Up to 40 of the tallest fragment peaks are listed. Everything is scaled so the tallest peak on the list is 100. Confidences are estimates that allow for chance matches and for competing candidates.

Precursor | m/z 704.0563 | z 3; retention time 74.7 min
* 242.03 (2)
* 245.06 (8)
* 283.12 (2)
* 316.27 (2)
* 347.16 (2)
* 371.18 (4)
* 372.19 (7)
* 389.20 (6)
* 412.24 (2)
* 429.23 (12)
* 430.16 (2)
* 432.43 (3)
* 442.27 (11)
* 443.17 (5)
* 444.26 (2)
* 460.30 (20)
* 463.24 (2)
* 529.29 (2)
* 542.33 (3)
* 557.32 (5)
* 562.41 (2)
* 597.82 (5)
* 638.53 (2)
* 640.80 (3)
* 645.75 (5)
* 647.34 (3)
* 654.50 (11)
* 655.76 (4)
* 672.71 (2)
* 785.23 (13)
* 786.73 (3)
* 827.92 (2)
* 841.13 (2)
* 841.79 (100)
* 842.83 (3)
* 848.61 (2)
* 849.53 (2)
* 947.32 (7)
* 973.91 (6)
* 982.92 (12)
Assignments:
| m/z | ion |
|---|---|
| 412.24 | y4-NH3 |
| 429.23 | y4 |
| 430.16 | y4 13C |
| 442.27 | b12-H2O(3+) or b12-NH3(3+) |
| 654.50 | b6-NH3 |
| 785.23 | b14(2+) |
| 841.79 | b15(2+) |
| 848.61 | y15(2+) |
| 947.32 | b17(2+) |
| 982.92 | b18(2+) |
Rank 1: AVMIQQSRIASRNLLPNAQ (90%)
Mods: none | Formula: C89H156N30O27S | Calculated monoisotopic mass: 2109.1477 Da | Mass error: -0.3 ppm | Explained intensity: 60% | Organism: Schizosaccharomyces pombe | Specificity: one end was not made by the enzyme | Order not shown by the fragments: A1-I4, Q5-L14, P16-N17

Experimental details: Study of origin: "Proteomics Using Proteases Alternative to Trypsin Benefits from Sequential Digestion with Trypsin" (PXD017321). Derived from Schizosaccharomyces pombe OY26. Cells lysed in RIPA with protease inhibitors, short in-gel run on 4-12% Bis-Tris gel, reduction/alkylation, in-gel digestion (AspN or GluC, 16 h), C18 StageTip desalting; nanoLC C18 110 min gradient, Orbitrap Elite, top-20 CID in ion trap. Conditions of this sample: strain: oy26; material: whole cell lysate; extract: in-gel digest with GluC. Digest: Glu-C. Fragmentation: CID; instrument: LTQ Orbitrap Elite. MS2 resolution: low (0.5 m/z tolerance).